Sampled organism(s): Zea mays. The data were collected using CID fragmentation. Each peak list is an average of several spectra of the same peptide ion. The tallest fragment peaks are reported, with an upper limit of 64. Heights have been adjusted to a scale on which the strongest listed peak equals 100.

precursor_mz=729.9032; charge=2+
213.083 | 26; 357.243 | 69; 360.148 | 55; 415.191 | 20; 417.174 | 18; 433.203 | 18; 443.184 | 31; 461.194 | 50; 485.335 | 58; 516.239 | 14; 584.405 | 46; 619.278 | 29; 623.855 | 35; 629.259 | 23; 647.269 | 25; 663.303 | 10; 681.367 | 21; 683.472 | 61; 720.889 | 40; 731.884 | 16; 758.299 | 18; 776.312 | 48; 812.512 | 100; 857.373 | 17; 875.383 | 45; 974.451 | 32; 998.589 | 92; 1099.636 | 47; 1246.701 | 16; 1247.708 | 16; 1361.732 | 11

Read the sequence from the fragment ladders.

Precursor m/z = 729.9032, charge = 2+, neutral mass = 1457.792 Da.

y ions read from the C-terminal end; the starting point is water plus a proton (19.018):
y? 357.243: +338.225 = unidentified residues
y? 485.335: +128.092 = K
y? 584.405: +99.070 = V
y? 683.472: +99.067 = V
y? 812.512: +129.040 = E
y? 998.589: +186.077 = W
y? 1099.636: +101.047 = T
y? 1246.701: +147.065 = F
y? 1361.732: +115.031 = D
Last y -> MH+ (whole peptide): 97.07 = P

The b-ion series, read from the N-terminus, with a start of 1.007 (one proton):
b2 213.083: +212.076 = a gap, perhaps D + P
b3 360.148: +147.065 = F
b4 461.194: +101.046 = T
b5 647.269: +186.075 = W
b6 776.312: +129.043 = E
b7 875.383: +99.071 = V
b8 974.451: +99.068 = V

Sequence with mass gaps: PDFTWEVVK(338.225 Da).

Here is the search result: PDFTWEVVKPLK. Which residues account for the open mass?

Gap 338.225 -> PLK (338.232)
Peptide mass: 1457.792 Da (calculated).

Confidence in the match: 99%
Peak labels: 812.51 [y7] | 998.59 [y8] | 357.24 [y3] | 683.47 [y6] | 485.34 [y4] | 360.15 [b3] | 461.19 [b4] | 776.31 [b6] | 1099.64 [y9] | 584.41 [y5] | 875.38 [b7] | 720.89 [precursor-18^2] | 623.86 [y10^2] | 974.45 [b8] | 443.18 [b4-18] | 619.28 [a5] | 213.08 [b2] | 647.27 [b5] | 629.26 [b5-18] | 681.37 [y11^2] | 415.19 [internal-WEV] | 433.20 [a4] | 417.17 [internal-TWE] | 758.30 [b6-18] | 857.37 [b7-18] | 1247.71 [y10 iso1] | 1246.70 [y10] | 516.24 [internal-TWEV] | 1361.73 [y11]